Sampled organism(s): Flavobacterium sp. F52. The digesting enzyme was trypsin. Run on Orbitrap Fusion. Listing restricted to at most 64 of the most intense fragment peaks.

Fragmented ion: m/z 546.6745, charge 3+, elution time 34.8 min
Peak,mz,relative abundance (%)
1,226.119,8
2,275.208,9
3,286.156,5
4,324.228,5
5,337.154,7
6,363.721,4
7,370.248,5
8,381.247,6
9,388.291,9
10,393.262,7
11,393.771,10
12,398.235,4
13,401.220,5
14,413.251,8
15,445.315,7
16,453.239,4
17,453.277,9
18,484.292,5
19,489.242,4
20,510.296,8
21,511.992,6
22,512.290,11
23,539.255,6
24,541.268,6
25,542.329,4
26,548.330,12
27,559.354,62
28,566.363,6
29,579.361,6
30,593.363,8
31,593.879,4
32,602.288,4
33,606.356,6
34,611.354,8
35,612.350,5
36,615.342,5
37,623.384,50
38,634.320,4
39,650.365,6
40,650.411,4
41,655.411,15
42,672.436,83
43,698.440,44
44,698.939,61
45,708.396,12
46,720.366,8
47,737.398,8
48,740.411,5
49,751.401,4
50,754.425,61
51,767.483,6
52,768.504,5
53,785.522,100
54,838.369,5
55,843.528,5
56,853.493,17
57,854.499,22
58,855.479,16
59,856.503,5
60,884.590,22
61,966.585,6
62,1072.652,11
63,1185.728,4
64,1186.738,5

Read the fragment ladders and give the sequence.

Precursor at m/z 546.6745 and 3+, hence neutral mass 1637.002 Da.

y series, reading in from the C-terminus, initial value water plus a proton (19.018):
y2 275.208: +256.190 = maybe K + K
y3 388.291: +113.083 = L/I
y4 445.315: +57.024 = G
y5 559.354: +114.039 = N
y6 672.436: +113.082 = L/I
y7 785.522: +113.086 = L/I
y8 884.590: +99.068 = V
y10 1072.652: +188.062 = possibly G + M, or S + T (order not shown)
y11 1185.728: +113.076 = L/I
Delta mass, final y ion to intact peptide (MH+): 452.28 = an open gap

From the N-terminus, the b series, with one proton (1.007) as its origin:
b? 453.277: +452.270 = an open gap
b? 566.363: +113.086 = L/I
b? 623.384: +57.021 = G
b? 754.425: +131.041 = M
b? 853.493: +99.068 = V
b? 966.585: +113.092 = L/I

That gives {452.270}LGMVLLNGL{256.190}; these steps do not settle the rest. L stands for leucine or isoleucine, which have the same mass.

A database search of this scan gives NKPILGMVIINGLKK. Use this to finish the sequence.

452.270 = NKPI (calculated 452.275)
256.190 = KK (calculated 256.190)
Calculated mass 1637.006 Da; observed 1637.002 Da.

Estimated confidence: high
What each peak is: 226.119 b(2)-NH3+; 275.208 y(2)+; 324.228 int PIL; 381.247 int PILG; 388.291 y(3)+; 393.262 y(7)++; 401.220 int LGMV; 413.251 int NGLK; 445.315 y(4)+; 453.277 b(4)+; 512.290 int PILGM; 542.329 y(5)-NH3+; 559.354 y(5)+; 566.363 b(5)+; 606.356 b(6)-NH3+; 611.354 int PILGMV; 623.384 b(6)+; 655.411 y(6)-NH3+; 672.436 y(6)+; 698.440 y(13)++; 698.939 y(13)++ M+1; 737.398 b(7)-NH3+; 754.425 b(7)+; 768.504 y(7)-NH3+; 785.522 y(7)+; 853.493 b(8)+; 884.590 y(8)+; 966.585 b(9)+; 1072.652 y(10)+; 1185.728 y(11)+; 1186.738 y(11)+ M+1